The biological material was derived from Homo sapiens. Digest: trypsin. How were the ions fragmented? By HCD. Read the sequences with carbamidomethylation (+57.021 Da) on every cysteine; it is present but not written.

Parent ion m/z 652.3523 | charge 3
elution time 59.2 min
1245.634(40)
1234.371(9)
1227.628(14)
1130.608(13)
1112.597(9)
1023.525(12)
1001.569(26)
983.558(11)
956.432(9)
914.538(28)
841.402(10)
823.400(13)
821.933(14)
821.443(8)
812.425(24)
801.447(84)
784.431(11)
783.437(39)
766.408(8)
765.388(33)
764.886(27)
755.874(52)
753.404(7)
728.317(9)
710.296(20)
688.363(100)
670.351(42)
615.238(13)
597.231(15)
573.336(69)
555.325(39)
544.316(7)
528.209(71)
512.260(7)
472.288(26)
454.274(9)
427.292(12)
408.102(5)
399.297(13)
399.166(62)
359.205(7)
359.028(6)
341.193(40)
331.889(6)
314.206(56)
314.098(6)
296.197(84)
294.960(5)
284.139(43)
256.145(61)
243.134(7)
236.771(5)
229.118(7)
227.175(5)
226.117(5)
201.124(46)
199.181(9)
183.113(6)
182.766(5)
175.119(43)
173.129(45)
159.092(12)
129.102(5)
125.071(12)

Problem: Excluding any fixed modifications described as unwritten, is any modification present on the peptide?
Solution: The answer is no.

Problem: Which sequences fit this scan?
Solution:
- LSILPWDESILDTLSPR | 99%

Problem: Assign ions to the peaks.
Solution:
| m/z | ion |
|---|---|
| 159.092 | imm. W |
| 173.129 | a2+ |
| 175.119 | y1+ |
| 183.113 | b2-H2O+ |
| 199.181 | internal-IL-CO |
| 201.124 | b2+ |
| 227.175 | internal-IL |
| 229.118 | internal-LD |
| 256.145 | internal-PW-CO |
| 284.139 | internal-PW |
| 296.197 | b3-H2O+ |
| 314.206 | b3+ |
| 341.193 | y3-H2O+ |
| 359.205 | y3+ |
| 399.166 | internal-PWD |
| 399.297 | a4+ |
| 427.292 | b4+ |
| 454.274 | y4-H2O+ |
| 472.288 | y4+ |
| 528.209 | internal-PWDE |
| 555.325 | y5-H2O+ |
| 573.336 | y5+ |
| 615.238 | internal-PWDES |
| 670.351 | y6-H2O+ |
| 688.363 | y6+ |
| 755.874 | y13-H2O++ |
| 764.886 | y13++ |
| 765.388 | y13++ M+1 |
| 783.437 | y7-H2O+ |
| 801.447 | y7+ |
| 812.425 | y14-H2O++ |
| 914.538 | y8+ |
| 983.558 | y9-H2O+ |
| 1001.569 | y9+ |
| 1023.525 | b9-H2O+ |
| 1112.597 | y10-H2O+ |
| 1130.608 | y10+ |
| 1227.628 | y11-H2O+ |
| 1245.634 | y11+ |

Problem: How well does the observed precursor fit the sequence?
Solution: The error is -3.1 ppm, given a calculated m/z of 652.3543.